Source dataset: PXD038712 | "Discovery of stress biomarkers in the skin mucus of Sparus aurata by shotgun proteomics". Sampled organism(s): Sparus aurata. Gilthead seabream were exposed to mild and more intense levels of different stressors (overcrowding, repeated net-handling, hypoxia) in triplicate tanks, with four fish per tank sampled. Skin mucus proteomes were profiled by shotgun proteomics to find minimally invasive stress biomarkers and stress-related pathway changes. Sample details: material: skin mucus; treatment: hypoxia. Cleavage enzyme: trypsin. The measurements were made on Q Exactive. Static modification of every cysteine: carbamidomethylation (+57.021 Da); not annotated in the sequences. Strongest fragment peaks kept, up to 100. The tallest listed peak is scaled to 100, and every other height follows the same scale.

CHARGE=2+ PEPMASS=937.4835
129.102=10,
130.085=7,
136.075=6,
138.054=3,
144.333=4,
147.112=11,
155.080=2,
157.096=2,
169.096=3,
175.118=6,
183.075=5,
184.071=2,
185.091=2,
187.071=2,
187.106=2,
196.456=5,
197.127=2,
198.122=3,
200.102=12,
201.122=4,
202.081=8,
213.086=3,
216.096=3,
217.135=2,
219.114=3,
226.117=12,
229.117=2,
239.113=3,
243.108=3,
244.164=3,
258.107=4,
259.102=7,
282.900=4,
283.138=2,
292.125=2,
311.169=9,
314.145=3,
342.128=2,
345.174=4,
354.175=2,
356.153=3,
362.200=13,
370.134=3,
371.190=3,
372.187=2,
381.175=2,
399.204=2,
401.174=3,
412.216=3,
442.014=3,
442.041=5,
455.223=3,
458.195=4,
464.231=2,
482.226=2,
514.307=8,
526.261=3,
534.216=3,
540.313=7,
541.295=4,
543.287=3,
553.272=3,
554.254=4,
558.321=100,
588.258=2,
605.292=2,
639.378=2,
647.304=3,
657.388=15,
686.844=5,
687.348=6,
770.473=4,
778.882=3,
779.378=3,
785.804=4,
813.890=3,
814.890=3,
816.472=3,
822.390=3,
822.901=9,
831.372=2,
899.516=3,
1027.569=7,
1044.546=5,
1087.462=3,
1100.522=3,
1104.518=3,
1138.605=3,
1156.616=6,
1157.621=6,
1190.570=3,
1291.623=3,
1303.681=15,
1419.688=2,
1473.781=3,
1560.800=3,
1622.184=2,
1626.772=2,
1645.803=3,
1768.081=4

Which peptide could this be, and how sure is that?
AQNSGLFEQEIVPVNTK, probability 0.99

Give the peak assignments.
y(1) (147.112) | y(3) (362.200) | y(5) (558.321) | y(6) (657.388) | y(7) (770.473) | y(8) (899.516) | y(9) (1027.569) | y(10) (1156.616) | y(11) (1303.681) | y(13) (1473.781) | y(14) (1560.800) | b(2) (200.102) | b(3) (314.145) | b(4) (401.174) | b(5) (458.195) | y(1)-H2O (129.102) | y(1)-NH3 (130.085) | y(3)-NH3 (345.174) | y(5)-H2O (540.313) | y(5)-NH3 (541.295) | y(6)-H2O (639.378) | y(10)-H2O (1138.605) | b(2)-NH3 (183.075) | b(6)-H2O (553.272) | b(6)-NH3 (554.254) | b(10)-NH3 (1087.462) | internal-NS-H2O (184.071) | internal-VP (197.127) | internal-NS (202.081) | internal-NT (216.096) | internal-QN (243.108) | internal-EQ (258.107) | internal-NSG (259.102) | internal-PVN (311.169) | internal-QEI (371.190) | internal-NSGL (372.187) | internal-PVNT (412.216) | internal-FEQE (534.216) | y(10)+i (1157.621)

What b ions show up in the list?
b2, b3, b4 and b5.